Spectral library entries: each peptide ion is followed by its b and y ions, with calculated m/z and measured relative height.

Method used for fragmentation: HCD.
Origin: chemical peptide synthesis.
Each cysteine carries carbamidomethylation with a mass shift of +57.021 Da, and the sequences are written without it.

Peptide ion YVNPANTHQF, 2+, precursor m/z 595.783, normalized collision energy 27
166.086	2	y1
263.139	51	b2
294.145	3	y2
377.182	31	b3
407.696	20	y7++
431.204	8	y3
464.717	35	y8++
532.251	7	y4
646.294	12	y5
717.331	10	y6
814.384	100	y7
897.421	1	b8
928.427	74	y8
1027.496	5	y9

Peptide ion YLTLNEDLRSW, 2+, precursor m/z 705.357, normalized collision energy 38
205.097	45	y1
277.155	51	b2
292.129	13	y2
378.202	16	b3
448.230	14	y3
561.314	100	y4
676.341	27	y5
805.384	21	y6
919.427	60	y7
1032.511	26	y8
1133.559	53	y9
1246.643	7	y10

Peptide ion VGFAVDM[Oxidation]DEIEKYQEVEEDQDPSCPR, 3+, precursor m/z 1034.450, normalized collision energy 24
175.119	2	y1
272.172	25	y2
304.166	19	b3
375.203	31	b4
432.202	6	y3
474.271	16	b5
519.234	4	y4
589.298	7	b6
616.287	100	y5
616.746	2	y10++
666.280	2	y11++
731.314	25	y6
736.333	2	b7
757.348	3	b13++
794.831	3	y13++
821.377	10	b14++
851.360	3	b8
859.373	18	y7
885.898	17	b15++
935.432	14	b16++
940.410	11	y15++
974.400	28	y8
980.403	5	b9
999.954	11	b17++
1004.931	7	y16++
1061.473	7	y17++
1064.475	5	b18++
1093.487	7	b10
1103.442	27	y9
1121.988	6	b19++
1125.995	5	y18++
1183.508	7	y19++
1186.018	5	b20++
1222.530	9	b11
1232.485	38	y10
1243.531	15	b21++
1257.026	8	y20++
1314.539	43	y21++
1331.553	13	y11
1350.625	4	b12
1364.073	17	y22++
1399.592	11	y23++
1460.596	10	y12
1501.637	3	y25++
1513.688	5	b13
1588.654	2	y13
1641.746	3	b14
1751.718	3	y14
1770.789	3	b15
1869.858	3	b16

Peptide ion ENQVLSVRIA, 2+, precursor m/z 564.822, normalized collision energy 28
203.139	4	y2
244.093	10	b2
359.240	17	y3
372.151	25	b3
443.279	3	y8++
458.309	16	y4
463.756	3	b8++
471.220	11	b4
500.301	2	y9++
520.298	5	b9++
545.341	74	y5
584.304	4	b5
658.425	100	y6
757.493	37	y7
885.552	13	y8
926.505	3	b8

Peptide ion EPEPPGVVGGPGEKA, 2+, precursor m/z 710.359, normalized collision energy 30
218.150	8	y2
227.103	13	b2
356.145	4	b3
484.264	9	y11++
501.267	5	y5
532.790	100	y12++
558.288	5	y6
615.310	21	y7
645.838	1	y14++
714.378	20	y8
813.446	4	y9
870.468	7	y10
967.521	27	y11
1064.573	26	y12
1193.616	3	y13

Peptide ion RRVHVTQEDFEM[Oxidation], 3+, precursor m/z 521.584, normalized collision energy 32
166.053	25	y1
295.096	2	y2
439.259	3	b7++
503.781	5	b8++
561.294	100	b9++
634.828	16	b10++
699.350	37	b11++

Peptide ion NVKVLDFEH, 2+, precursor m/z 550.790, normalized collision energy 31
156.077	100	y1
214.119	34	b2
285.119	14	y2
342.214	7	b3
432.188	24	y3
441.282	24	b4
444.235	70	y7++
493.769	9	y8++
547.215	23	y4
554.366	8	b5
660.299	57	y5
669.393	15	b6
759.367	77	y6
816.461	4	b7
887.462	72	y7
945.504	16	b8

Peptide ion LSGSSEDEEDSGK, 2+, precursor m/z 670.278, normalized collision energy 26
147.113	4	y1
201.123	70	b2
204.134	6	y2
291.166	29	y3
345.177	25	b4
406.193	8	y4
498.194	13	y9++
535.236	15	y5
570.220	24	y11++
613.736	63	y12++
664.278	23	y6
779.305	34	y7
908.348	39	y8
995.380	74	y9
1049.391	9	b10
1082.412	30	y10
1139.433	100	y11
1226.465	65	y12

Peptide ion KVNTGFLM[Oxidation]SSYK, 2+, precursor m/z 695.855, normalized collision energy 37
147.113	83	y1
228.171	44	b2
310.176	72	y2
342.214	22	b3
397.208	50	y3
484.240	100	y4
541.271	6	b10++
631.276	56	y5
647.351	39	b6
744.360	39	y6
760.435	50	b7
891.428	17	y7
948.450	50	y8
1049.497	39	y9
1081.535	33	b10
1163.540	61	y10
1262.609	22	y11

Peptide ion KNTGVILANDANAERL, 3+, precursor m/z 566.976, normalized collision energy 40
132.102	7	y1
243.145	15	b2
288.203	24	y2
344.193	9	b3
401.214	5	b4
417.246	24	y3
488.283	36	y4
500.283	54	b5
602.326	71	y5
613.367	100	b6
673.363	58	y6
726.451	25	b7
788.390	32	y7
797.488	8	b8
902.433	35	y8
973.470	23	y9
1086.554	4	y10

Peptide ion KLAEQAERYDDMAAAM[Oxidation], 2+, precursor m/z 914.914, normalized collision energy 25
166.053	25	y1
237.090	34	y2
242.186	3	b2
308.127	17	y3
313.223	3	b3
379.165	9	y4
442.266	4	b4
510.205	8	y5
570.325	2	b5
602.801	2	b10++
625.232	3	y6
641.362	2	b6
660.315	8	b11++
725.835	10	b12++
761.354	43	b13++
770.404	2	b7
796.872	81	b14++
832.391	100	b15++
926.505	3	b8
1059.423	3	y9
1089.569	2	b9
1188.466	3	y10
1204.596	7	b10
1259.503	3	y11
1319.623	9	b11
1387.562	2	y12
1450.663	3	b12
1521.700	4	b13
1592.737	3	b14

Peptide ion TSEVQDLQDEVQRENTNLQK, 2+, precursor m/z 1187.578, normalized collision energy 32
275.171	44	y2
318.130	100	b3
417.198	48	b4
502.298	29	y4
545.257	29	b5
660.284	45	b6
773.368	22	b7
857.940	75	y14++
915.453	43	y15++
979.482	24	y16++
1002.533	42	y8
1029.016	39	y17++
1050.496	37	b18++
1130.591	31	y9
1229.660	28	y10
1358.702	75	y11
1473.729	55	y12
1601.788	34	y13
1829.899	49	y15

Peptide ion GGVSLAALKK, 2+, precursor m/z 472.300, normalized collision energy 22
115.050	2	b2
147.113	21	y1
214.119	27	b3
275.208	9	y2
301.151	17	b4
365.745	37	y7++
388.292	6	y3
414.235	8	b5
415.279	37	y8++
443.790	13	y9++
459.329	20	y4
485.272	5	b6
530.366	58	y5
556.309	6	b7
643.450	35	y6
669.393	13	b8
730.482	100	y7
797.488	5	b9
829.551	2	y8

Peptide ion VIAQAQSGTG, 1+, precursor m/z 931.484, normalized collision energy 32
213.160	100	b2
284.197	50	b3
321.140	17	y4
412.255	55	b4
449.199	22	y5
483.293	75	b5
520.236	20	y6
611.351	22	b6
698.383	11	b7